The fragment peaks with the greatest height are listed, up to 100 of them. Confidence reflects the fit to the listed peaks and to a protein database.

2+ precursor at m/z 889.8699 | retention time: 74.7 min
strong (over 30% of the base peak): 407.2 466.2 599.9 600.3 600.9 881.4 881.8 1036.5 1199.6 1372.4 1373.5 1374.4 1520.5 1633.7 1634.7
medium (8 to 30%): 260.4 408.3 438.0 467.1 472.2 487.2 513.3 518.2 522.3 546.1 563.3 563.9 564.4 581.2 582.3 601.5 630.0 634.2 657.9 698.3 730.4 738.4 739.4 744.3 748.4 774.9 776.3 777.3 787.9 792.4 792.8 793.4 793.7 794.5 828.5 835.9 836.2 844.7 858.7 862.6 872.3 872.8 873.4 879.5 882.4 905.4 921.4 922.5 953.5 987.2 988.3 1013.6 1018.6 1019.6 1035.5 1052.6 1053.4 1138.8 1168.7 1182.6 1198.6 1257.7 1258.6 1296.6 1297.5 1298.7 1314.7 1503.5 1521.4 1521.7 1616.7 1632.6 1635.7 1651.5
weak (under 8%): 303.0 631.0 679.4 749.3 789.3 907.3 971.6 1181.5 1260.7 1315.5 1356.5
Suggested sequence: (fo)-C(cam)NYDYNENRDFLK
Confidence in the match: good, 90%
Mass error: -6.4 ppm; Bond coverage: 9 of 12; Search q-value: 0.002; Source protein: Uncharacterized protein (AB1Y20_008974, A0AB34K2I1)
Explained peaks: 303.0 -> b2 | 407.2 -> y3 | 408.3 -> y3 13C | 438.0 -> a3 | 466.2 -> b3 | 467.1 -> b3 13C | 518.2 -> y8++ | 522.3 -> y4 | 581.2 -> b4 | 599.9 -> y9++ | 744.3 -> b5 | 792.4 -> y6 | 881.8 -> parent-NH3++ | 921.4 -> y7 | 987.2 -> b7 | 1035.5 -> y8 | 1181.5 -> y9-NH3 | 1198.6 -> y9 | 1372.4 -> b10 | 1632.6 -> b12

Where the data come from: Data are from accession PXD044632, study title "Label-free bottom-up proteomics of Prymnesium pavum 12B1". Sample from Prymnesium parvum. The sample: strain: 12B1; material: lyophilized cell pellet; extract: tryptic peptides (urea/SDS lysate). Cleaved with trypsin. The instrument in this experiment was Orbitrap Fusion; ions were fragmented by CID. Low-resolution MS/MS; allow 0.5 m/z on fragment masses.